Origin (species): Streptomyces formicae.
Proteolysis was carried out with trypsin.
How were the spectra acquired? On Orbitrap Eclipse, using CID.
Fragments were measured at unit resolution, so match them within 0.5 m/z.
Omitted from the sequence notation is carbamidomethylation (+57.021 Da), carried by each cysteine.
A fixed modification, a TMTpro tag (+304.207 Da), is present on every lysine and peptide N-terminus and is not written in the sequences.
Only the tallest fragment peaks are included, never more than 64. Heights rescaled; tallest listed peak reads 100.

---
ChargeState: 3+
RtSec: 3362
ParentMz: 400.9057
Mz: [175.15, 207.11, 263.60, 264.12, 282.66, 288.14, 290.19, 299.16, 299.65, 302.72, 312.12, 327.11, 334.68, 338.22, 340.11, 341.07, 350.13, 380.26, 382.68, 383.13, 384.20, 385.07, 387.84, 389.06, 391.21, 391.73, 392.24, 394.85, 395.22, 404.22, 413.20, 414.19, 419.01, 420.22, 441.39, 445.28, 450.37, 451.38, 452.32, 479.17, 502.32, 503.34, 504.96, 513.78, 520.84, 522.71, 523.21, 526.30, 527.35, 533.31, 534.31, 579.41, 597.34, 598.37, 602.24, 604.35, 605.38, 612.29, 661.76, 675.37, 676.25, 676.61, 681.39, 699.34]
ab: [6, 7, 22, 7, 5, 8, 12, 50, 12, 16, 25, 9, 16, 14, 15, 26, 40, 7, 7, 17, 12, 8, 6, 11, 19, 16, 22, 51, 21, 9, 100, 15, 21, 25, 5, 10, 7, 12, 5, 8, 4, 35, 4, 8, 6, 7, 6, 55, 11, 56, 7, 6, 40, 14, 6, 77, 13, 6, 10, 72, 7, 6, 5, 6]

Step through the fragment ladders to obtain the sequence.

Neutral mass 1199.695 Da (precursor m/z 400.9057, 3+).

y ions read from the C-terminal end; the starting point is water plus a proton (19.018):
y1 175.15: +156.13 = R
y2 312.12: +136.97 = H
y3 413.20: +101.08 = T
y4 526.30: +113.10 = L/I
y5 597.34: +71.04 = A
The whole peptide (MH+) lies 603.36 above the last y ion, matching a gap that could be L/I + W, after taking off the terminal +304.21

The b series goes from the N-terminus, and its starting value is a proton (1.007):
b1 420.22: +419.21 = D with the terminal +304.21
b2 533.31: +113.09 = L/I
b3 604.35: +71.04 = A
b4 675.37: +71.02 = A

The matching peptide is DLAALTHR; 1199.695 Da is its calculated mass. Note that the steps do not separate L from I.

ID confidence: 99%
Fragment matches: 175.15 = y1, 207.11 = y3++, 263.60 = y4++, 299.16 = y5++, 312.12 = y2, 334.68 = y6++, 338.22 = b4++, 391.21 = y7++, 392.24 = a1, 413.20 = y3, 414.19 = y3 isotope, 420.22 = b1, 445.28 = b6++, 513.78 = b7++, 526.30 = y4, 527.35 = y4 isotope, 533.31 = b2, 534.31 = b2 isotope, 597.34 = y5, 598.37 = y5 isotope, 604.35 = b3, 605.38 = b3 isotope, 675.37 = b4, 676.25 = b4 isotope